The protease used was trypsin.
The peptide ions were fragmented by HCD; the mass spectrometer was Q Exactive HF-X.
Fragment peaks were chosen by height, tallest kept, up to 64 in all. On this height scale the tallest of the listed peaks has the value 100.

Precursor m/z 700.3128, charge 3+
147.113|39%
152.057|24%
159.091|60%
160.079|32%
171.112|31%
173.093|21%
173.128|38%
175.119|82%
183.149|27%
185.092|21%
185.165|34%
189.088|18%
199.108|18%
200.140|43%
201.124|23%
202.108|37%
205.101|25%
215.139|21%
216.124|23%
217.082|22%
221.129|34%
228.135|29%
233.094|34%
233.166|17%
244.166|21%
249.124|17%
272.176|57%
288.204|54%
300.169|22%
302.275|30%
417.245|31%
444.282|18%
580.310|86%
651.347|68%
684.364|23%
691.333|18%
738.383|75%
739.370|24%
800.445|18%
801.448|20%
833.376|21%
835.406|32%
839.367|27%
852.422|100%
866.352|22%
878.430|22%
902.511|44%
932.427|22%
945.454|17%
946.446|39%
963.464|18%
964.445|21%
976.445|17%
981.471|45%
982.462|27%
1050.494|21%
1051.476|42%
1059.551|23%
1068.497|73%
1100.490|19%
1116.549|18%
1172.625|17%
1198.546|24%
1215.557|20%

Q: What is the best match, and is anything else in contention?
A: MTFNSMATFSENSAYELR
Confidence: 0.99

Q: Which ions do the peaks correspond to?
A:
- internal-AT, 173.09
- y1, 175.12
- internal-SE-28, 189.09
- a2, 205.10
- internal-SE, 217.08
- internal-TF-28, 221.13
- b2, 233.09
- internal-TF, 249.12
- y2, 288.20
- y3, 417.25
- y4, 580.31
- y5, 651.35
- y6, 738.38
- y7, 852.42
- b8-18, 866.35
- y8-17, 964.45
- y8, 981.47
- y9-18, 1050.49
- y9-17, 1051.48
- y9, 1068.50
- y10-17, 1198.55
- y10, 1215.56

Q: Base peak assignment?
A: The peak at m/z 852.422 comes from y7, that is, the last 7 residues (NSAYELR), charge 1+.

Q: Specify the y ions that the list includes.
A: y1, y2, y3, y4, y5, y6, y7, y8, y9 and y10.